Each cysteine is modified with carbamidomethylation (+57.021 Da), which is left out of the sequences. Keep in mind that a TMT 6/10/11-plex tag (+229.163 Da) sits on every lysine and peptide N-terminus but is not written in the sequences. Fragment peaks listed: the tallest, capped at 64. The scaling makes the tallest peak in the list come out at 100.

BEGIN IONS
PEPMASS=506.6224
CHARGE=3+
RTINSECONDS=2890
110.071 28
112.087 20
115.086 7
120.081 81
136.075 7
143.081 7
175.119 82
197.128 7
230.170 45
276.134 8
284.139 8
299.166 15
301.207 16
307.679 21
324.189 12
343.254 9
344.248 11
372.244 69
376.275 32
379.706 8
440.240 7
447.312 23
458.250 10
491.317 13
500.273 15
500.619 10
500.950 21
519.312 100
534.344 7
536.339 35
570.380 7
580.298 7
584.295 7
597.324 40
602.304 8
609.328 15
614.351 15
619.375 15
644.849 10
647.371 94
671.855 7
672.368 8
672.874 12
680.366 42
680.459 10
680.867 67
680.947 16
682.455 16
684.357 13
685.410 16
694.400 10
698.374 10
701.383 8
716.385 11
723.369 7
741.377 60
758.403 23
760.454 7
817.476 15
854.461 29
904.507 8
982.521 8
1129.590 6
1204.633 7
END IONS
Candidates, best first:
#1 AAFQLGSPWRR, probability 99%
Modifications: only the fixed ones
Theoretical neutral mass: 1516.8466 Da
Matched intensity: 68%
Backbone bonds with an ion: 8 of 10
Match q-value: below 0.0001
Protein match: Aldehyde dehydrogenase, mitochondrial (Aldh2, P47738)
Organism: Mus musculus
Measured neutral mass: 1516.845 Da
Order not fixed by the main ion series: P8-R10
Labelled peaks: 175.119 y1, 614.351 y4, 307.679 y4^2, 701.383 y5, 758.403 y6, 379.706 y6^2, 500.273 y8^2, 609.328 y10^2, 301.207 b1, 372.244 b2, 519.312 b3, 647.371 b4, 760.454 b5, 817.476 b6, 904.507 b7, 672.368 b10^2, 597.324 y4-NH3, 299.166 y4-NH3^2, 684.357 y5-NH3, 741.377 y6-NH3, 854.461 y7-NH3, 982.521 y8-NH3, 1129.590 y9-NH3, 344.248 a2, 491.317 a3, 619.375 a4, 500.619 prec-H2O^3, 500.950 prec-NH3^3, 276.134 internal FQ, 284.139 internal PW, 440.240 internal PWR, 112.087 imm. R-NH3, 120.081 imm. F, 230.170 intact tag, 672.874 b10^2 M+1

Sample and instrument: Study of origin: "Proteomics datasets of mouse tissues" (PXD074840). The biological material was derived from Mus musculus. Recorded for this sample: strain: C57BL/6N; sex: male and female mixed in TMT set. The protease used was trypsin. Instrument and fragmentation method: Orbitrap Exploris 240, HCD.